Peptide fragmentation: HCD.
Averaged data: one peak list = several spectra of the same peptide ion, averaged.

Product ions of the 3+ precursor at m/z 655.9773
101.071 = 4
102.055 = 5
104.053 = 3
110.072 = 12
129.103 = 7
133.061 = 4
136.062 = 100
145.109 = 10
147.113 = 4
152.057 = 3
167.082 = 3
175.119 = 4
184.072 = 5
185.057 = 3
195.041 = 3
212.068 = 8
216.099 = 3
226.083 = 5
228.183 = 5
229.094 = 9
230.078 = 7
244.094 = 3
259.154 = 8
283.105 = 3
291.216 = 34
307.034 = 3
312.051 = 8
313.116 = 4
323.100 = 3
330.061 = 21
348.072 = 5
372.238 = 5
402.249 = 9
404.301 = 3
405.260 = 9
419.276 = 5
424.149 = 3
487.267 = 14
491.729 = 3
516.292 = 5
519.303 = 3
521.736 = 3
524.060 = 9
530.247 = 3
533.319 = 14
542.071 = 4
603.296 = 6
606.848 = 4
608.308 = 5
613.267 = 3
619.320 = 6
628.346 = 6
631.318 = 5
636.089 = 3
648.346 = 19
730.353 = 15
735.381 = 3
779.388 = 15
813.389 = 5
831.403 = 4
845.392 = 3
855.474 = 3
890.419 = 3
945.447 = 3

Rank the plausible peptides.
(itraq4)-NLDDQTNNQMDNQK(itraq4) (confidence 0.99)

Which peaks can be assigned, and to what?
291.216 y1+
419.276 y2+
533.319 y3+
648.346 y4+
779.388 y5+
259.154 b1+
372.238 b2+
487.267 b3+
730.353 b5+
831.403 b6+
945.447 b7+
402.249 y2-NH3+
516.292 y3-NH3+
631.318 y4-NH3+
890.419 y6-NH3+
845.392 y13-H2O++
813.389 b6-H2O+
101.071 imm Q
104.053 imm M
145.109 intact tag

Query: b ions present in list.
b1, b2, b3, b5, b6 and b7.